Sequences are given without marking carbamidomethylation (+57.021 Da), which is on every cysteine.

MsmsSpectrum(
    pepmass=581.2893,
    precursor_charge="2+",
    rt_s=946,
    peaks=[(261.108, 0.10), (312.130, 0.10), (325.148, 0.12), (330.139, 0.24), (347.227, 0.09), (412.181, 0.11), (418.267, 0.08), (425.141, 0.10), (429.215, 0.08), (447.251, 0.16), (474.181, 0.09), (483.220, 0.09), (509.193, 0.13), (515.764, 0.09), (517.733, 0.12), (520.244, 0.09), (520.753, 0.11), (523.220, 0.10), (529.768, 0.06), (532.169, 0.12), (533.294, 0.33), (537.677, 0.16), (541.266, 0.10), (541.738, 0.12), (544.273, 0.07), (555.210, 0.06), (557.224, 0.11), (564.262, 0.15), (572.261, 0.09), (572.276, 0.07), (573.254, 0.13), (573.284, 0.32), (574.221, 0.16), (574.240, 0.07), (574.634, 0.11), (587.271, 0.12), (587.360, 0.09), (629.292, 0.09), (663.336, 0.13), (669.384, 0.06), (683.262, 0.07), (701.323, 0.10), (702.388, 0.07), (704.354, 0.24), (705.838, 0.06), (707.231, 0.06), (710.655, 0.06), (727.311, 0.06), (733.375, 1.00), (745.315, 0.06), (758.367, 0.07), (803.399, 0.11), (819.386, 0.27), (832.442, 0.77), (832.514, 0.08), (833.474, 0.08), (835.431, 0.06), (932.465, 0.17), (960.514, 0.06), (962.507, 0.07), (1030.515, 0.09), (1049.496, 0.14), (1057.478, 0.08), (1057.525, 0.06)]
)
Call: NSQVAEDASIK - 0.99
Mods: none
Chemical formula: C47H80N14O20
Calculated monoisotopic mass: 1160.5673 Da
Precursor error: -2.8 ppm
Bond coverage: 6 of 10
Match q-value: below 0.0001
Source protein: FAD-binding molybdopterin dehydrogenase (BKM63_20305, A0A1J7BNX6)
Organism: Flavobacterium johnsoniae
Observed mass: 1160.564 Da
Residues whose order the peaks leave open: N1-S2, A5-E6, S9-K11
Fragment ions: {"b_3-H2O": 312.13, "b_3": 330.14, "y_3": 347.23, "b_4-NH3": 412.18, "y_4": 418.27, "b_4": 429.22, "b_5-NH3": 483.22, "y_10-NH3 2+": 515.76, "y_5": 533.29, "b_6": 629.29, "y_7": 733.38, "y_8": 832.44, "y_9": 960.51, "y_10-NH3": 1030.52}

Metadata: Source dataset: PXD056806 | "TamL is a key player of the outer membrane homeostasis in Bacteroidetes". Sample source (organism): Flavobacterium johnsoniae. The proteins had been digested by trypsin. The measurements were made on timsTOF Pro.